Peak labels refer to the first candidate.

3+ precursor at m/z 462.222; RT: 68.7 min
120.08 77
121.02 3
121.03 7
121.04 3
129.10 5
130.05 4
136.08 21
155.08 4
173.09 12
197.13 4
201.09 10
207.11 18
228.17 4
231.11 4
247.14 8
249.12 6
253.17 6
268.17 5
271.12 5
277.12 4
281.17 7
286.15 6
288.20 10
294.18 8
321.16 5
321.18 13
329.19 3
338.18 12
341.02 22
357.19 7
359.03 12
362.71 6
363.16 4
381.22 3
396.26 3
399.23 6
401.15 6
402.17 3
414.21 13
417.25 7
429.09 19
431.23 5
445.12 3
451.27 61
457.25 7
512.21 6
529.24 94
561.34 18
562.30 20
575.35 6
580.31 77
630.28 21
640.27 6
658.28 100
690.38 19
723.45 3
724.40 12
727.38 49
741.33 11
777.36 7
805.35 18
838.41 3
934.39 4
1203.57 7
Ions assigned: {"658.28": "b6", "529.24": "b5", "120.08": "F immonium", "580.31": "y4", "451.27": "y3", "727.38": "y5", "136.08": "Y immonium", "630.28": "a6", "562.30": "y4-H2O", "805.35": "b7", "414.21": "b4", "338.18": "y2", "173.09": "internal EA-CO", "201.09": "internal EA", "357.19": "b3", "777.36": "a7", "1203.57": "b10", "399.23": "internal ELR", "512.21": "b5-NH3", "640.27": "b6-H2O", "286.15": "b2", "249.12": "internal EF-CO", "321.16": "y2-NH3", "277.12": "internal EF", "934.39": "b8", "838.41": "y6-H2O", "381.22": "internal ELR-H2O", "329.19": "a3"}
Peptide candidates:
1. REAGDEFELRY (confidence 99%)
Modified residues: none | Calculated mass: 1383.6419 Da | Explained intensity: 70% | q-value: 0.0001 | Source protein: Bcl-2-like protein 1 (BCL2L1, Q07817) | Protein positions: 91-101 | Species: Homo sapiens | Precursor neutral mass: 1383.644 Da | Residues whose order the peaks leave open: R1-E2

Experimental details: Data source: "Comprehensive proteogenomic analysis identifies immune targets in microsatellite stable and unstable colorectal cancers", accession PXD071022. Species sampled: Homo sapiens. Sample conditions: material: primary tumor tissue (sigmoid colon); clinical group: colon adenocarcinoma; extract: HLA class I peptides (W6/32 immunoprecipitation). The peptides were analyzed without enzymatic digestion. Data acquired on Orbitrap Ascend.